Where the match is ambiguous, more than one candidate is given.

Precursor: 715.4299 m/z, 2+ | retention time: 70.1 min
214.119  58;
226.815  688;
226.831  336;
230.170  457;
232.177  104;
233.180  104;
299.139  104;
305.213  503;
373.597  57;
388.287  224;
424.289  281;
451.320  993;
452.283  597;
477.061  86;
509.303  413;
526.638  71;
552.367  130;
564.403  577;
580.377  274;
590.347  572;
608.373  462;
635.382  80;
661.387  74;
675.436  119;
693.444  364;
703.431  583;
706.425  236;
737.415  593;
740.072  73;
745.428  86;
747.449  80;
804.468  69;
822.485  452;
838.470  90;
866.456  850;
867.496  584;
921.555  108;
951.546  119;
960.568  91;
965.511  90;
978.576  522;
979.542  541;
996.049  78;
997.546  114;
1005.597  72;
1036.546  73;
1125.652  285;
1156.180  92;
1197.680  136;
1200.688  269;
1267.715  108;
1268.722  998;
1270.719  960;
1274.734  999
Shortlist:
1. [+304.2071]-FGVEELK[+304.2071] (prob. 99%)
Elemental formula: C54[13C]14H110N10[15N]4O18; Precursor error: -1.5 ppm; Share of listed intensity explained: 48%; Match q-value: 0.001; From protein: Acetyltransferase (Bd0335, Q6MQW7); Protein's organism: Bdellovibrio bacteriovorus; Precursor neutral mass: 1428.845 Da; Order taken from the database: none
Annotation: y1 (451.320), y2 (564.403), y3 (693.444), y4 (822.485), y5 (921.555), y6 (978.576), b1 (452.283), b2 (509.303), b3 (608.373), b4 (737.415), b5 (866.456), b6 (979.542), y3-H2O (675.436), y4-H2O (804.468), y6-H2O (960.568), a1 (424.289), a3 (580.377), a6 (951.546), parent-H2O++ (706.425), cleaved tag (305.213)

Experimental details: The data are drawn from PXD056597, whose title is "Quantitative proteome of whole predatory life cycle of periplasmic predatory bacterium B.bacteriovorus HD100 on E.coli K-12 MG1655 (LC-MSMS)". Sample organism: Bdellovibrio bacteriovorus HD100. Experimental condition: strain: HD100 and K-12 MG1655; material: cell pellet; genotype: wild type; medium: Ca/HEPES buffer. The protease used was trypsin. The mass spectrometer was Orbitrap Fusion Lumos.